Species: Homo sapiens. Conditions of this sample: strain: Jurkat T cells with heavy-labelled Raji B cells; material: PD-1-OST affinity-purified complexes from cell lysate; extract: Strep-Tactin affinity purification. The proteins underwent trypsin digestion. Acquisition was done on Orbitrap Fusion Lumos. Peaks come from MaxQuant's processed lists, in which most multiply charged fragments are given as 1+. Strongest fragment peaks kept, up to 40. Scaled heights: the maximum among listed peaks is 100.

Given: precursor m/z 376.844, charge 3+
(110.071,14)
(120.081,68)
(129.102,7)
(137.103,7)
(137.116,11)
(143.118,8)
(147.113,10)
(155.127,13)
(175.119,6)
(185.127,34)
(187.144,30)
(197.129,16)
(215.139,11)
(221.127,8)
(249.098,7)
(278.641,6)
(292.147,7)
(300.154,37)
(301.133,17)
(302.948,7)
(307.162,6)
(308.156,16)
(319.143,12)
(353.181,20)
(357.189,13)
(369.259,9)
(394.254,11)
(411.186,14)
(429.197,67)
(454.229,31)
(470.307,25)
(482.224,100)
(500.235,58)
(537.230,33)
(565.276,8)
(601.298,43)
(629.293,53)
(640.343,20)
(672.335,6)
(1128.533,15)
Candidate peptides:
1) AR(+10.01)DEFAEDR(+10.01) [0.99]
Modified residues: a heavy SILAC label on R2 and a heavy SILAC label on R9; Share of listed intensity explained: 60%; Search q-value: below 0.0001; Precursor neutral mass: 1127.510 Da; Order taken from the database: A1-D3
What each peak is: b4+ = 482.22, imm. F = 120.08, y3+ = 429.20, y4+ = 500.24, b5+ = 629.29, a5+ = 601.30, y2+ = 300.15, y1+ = 185.13, a4+ = 454.23, b3+ = 353.18, y3-H2O+ = 411.19, b2-NH3+ = 221.13